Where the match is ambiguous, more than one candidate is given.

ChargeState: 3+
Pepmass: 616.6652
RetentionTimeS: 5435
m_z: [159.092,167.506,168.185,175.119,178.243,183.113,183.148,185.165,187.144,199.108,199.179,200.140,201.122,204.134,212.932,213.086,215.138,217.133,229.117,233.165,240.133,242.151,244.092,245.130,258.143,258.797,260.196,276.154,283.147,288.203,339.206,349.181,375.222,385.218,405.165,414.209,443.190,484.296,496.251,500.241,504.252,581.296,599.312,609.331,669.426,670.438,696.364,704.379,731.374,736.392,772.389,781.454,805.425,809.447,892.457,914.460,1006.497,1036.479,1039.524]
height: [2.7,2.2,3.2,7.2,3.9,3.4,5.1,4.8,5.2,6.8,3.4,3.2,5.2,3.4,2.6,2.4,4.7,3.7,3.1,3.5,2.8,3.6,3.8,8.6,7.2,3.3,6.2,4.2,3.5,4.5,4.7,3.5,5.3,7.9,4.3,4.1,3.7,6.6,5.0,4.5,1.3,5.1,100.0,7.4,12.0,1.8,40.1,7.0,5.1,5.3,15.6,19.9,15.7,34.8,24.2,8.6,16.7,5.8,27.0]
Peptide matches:
1. RLDVDPIFSTESLVEK: high
Modifications: none
Chemical formula: C82H134N20O28
Error: +3.3 ppm
Measured neutral mass: 1846.974 Da
Stretches of unproven order: R1-D3, V4-D5, E11-L13, E15-K16
Fragment annotation:
183.113 → internal SL-H2O
201.122 → internal SL
213.086 → internal DP
229.117 → internal LD
258.143 → y2-H2O
276.154 → y2
375.222 → y3
385.218 → b3
581.296 → b5-H2O
599.312 → b5
696.364 → b6
704.379 → y6
781.454 → a7
805.425 → y7
809.447 → b7
892.457 → y8
1039.524 → y9

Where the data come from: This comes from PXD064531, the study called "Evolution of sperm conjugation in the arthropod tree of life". Conditions of this sample: organism: Cuerna striata; material: spermatostyles (pooled from several males); extract: SDS-PAGE gel slice, in-gel tryptic digest; fraction: gel slice 3. Proteolysis: trypsin. Spectra from Orbitrap Fusion Lumos.